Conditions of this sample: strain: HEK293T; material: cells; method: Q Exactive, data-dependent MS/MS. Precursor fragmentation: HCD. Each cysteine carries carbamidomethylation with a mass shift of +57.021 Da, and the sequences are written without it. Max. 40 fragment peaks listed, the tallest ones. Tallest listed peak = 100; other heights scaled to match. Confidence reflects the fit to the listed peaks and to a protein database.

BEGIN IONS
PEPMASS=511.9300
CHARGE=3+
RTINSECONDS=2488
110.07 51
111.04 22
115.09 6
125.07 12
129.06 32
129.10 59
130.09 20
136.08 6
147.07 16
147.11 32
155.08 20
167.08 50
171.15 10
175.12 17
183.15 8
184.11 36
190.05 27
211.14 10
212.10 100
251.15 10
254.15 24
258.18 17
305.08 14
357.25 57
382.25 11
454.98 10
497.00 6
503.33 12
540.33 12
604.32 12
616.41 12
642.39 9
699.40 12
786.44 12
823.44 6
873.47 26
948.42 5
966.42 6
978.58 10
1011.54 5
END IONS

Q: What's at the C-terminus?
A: Lysine [K].

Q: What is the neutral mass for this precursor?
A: Mass (neutral) 1532.768 Da, computed as (m/z − 1.00728) × 3.

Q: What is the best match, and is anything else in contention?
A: PNPNTHSSGPSTPLK
P(correct): 99%

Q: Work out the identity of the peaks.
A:
immonium H 110.07
y1-H2O 129.10
y1-NH3 130.09
y1 147.11
int. GP 155.08
int. PL-CO 183.15
a2 184.11
int. PL 211.14
b2 212.10
y3 357.25
y6 642.39
y7 699.40
y8 786.44
y9 873.47

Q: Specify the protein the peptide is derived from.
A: C2 domain-containing protein 5 (C2CD5, Q86YS7), residues 274 to 288.

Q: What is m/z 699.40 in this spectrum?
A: m/z 699.40 corresponds to y7, i.e. the last 7 residues (GPSTPLK), charge 1+.